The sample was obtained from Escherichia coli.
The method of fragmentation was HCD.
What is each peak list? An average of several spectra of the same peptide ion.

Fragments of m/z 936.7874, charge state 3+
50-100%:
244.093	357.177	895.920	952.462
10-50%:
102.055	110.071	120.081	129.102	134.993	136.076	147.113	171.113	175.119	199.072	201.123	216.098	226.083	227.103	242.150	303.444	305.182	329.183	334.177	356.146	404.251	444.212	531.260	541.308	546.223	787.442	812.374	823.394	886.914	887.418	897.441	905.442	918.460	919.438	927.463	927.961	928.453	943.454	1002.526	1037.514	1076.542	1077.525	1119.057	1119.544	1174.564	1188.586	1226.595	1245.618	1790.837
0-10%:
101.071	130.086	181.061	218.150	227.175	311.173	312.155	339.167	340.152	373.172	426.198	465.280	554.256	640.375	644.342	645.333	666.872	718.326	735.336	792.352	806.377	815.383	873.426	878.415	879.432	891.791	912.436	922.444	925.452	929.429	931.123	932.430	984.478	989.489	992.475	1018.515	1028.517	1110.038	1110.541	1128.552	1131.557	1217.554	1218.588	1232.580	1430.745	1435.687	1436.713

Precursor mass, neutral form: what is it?
2807.340 Da, where the mass equals 3 times (m/z − 1.00728).

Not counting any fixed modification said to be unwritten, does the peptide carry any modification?
Yes: oxidation to kynurenine on W13.

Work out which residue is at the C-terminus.
The residue is lysine (K).

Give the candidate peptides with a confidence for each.
1) NELSQYGILPEEW(+3.99)GGESQFVHVSAK 99%

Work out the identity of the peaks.
101.071 -> imm. Q, 102.055 -> imm. E, 110.071 -> imm. H, 120.081 -> imm. F, 129.102 -> y1-H2O, 130.086 -> y1-NH3, 136.076 -> imm. Y, 147.113 -> y1, 171.113 -> int GI, 201.123 -> y2-NH3, 216.098 -> a2, 218.150 -> y2, 226.083 -> b2-H2O, 227.103 -> int PE, 227.175 -> int IL, 244.093 -> b2, 305.182 -> y3, 329.183 -> a3, 334.177 -> int YGI, 339.167 -> b3-H2O, 340.152 -> b3-NH3, 356.146 -> int PEE, 357.177 -> b3, 404.251 -> y4, 426.198 -> b4-H2O, 444.212 -> b4, 541.308 -> y5, 546.223 -> int PEEW(+3.99), 554.256 -> b5-H2O, 640.375 -> y6, 735.336 -> b6, 787.442 -> y7, 792.352 -> b7, 886.914 -> y16-H2O^2, 887.418 -> b8-H2O, 895.920 -> y16^2, 905.442 -> b8, 931.123 -> parent-NH3^3, 943.454 -> y17-H2O^2, 952.462 -> y17^2, 1002.526 -> y9, 1018.515 -> b9, 1028.517 -> y19-H2O^2, 1037.514 -> y19^2, 1110.038 -> y20-H2O^2, 1110.541 -> y20-NH3^2, 1119.057 -> y20^2, 1119.544 -> y20^2 13C, 1131.557 -> y10, 1174.564 -> y21-NH3^2, 1188.586 -> y11, 1226.595 -> y22^2, 1245.618 -> y12, 1435.687 -> y13, 1436.713 -> y13 13C, 1790.837 -> y16

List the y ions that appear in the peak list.
y1, y2, y3, y4, y5, y6, y7, y9, y10, y11, y12, y13, y16, y17, y19, y20 and y22.

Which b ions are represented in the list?
b2, b3, b4, b6, b7, b8 and b9.

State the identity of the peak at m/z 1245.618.
The identity of the m/z 1245.618 peak is y12: the last 12 residues (GGESQFVHVSAK), charge 1+.